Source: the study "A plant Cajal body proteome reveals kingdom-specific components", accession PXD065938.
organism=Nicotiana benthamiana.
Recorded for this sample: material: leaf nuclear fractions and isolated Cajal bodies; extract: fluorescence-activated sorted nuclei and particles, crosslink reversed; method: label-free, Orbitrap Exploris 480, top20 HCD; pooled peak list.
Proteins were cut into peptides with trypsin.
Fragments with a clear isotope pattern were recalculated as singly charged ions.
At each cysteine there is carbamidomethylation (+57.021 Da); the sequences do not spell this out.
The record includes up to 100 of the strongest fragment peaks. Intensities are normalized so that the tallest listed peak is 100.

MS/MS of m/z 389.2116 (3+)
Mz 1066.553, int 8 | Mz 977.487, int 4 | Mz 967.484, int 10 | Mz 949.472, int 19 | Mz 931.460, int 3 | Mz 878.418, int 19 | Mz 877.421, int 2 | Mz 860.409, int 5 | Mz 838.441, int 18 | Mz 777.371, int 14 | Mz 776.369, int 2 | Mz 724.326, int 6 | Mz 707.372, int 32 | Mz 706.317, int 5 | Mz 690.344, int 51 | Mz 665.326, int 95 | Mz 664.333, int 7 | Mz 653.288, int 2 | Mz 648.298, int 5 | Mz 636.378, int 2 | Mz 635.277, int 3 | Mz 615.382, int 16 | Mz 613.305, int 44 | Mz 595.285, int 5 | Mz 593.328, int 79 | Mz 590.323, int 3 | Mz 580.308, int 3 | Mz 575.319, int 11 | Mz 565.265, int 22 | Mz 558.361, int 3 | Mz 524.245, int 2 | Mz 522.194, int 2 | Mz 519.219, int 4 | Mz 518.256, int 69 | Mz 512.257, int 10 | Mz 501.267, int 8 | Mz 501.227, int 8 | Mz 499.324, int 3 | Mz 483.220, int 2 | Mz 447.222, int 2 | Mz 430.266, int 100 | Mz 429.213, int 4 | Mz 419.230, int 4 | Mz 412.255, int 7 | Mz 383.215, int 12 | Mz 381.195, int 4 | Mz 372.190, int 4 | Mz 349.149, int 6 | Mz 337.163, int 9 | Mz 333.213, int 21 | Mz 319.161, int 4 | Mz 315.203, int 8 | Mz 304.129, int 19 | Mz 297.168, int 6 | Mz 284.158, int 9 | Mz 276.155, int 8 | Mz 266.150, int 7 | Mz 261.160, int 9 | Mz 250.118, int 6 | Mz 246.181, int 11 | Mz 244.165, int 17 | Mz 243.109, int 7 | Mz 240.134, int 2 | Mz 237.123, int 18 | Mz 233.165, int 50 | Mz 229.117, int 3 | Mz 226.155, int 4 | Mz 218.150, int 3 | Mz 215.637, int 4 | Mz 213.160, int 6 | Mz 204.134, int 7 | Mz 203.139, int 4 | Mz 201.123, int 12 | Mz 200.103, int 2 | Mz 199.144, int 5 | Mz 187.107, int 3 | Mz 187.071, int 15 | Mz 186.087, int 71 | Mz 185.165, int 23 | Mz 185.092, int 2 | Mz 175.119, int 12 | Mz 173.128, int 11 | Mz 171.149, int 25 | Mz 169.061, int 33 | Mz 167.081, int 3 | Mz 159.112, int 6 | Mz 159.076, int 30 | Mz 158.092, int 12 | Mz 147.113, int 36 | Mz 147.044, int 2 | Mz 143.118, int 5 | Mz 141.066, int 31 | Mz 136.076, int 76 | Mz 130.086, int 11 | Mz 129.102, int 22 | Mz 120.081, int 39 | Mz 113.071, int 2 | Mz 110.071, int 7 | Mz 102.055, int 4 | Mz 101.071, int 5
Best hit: VVESDHALAPK (confidence 90%)
Molecular formula: C51H84N14O17; Explained intensity: 13%; Bond coverage: 8 of 10; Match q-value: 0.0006; Protein: Uncharacterized protein LOC104216699 isoform X1 (LOC104216699, A0A1U7VAR0); Residues: 214-224; Observed mass: 1164.613 Da; Order not shown by the fragments: S4-D5, A7-L8
Matched peaks: 102.055 imm. E, 110.071 imm. H, 129.102 y1-H2O, 130.086 y1-NH3, 147.113 y1, 171.149 a2, 199.144 b2, 226.155 y2-H2O, 244.165 y2, 315.203 y3, 499.324 y5, 636.378 y6, 838.441 y8, 949.472 y9-H2O, 967.484 y9, 1066.553 y10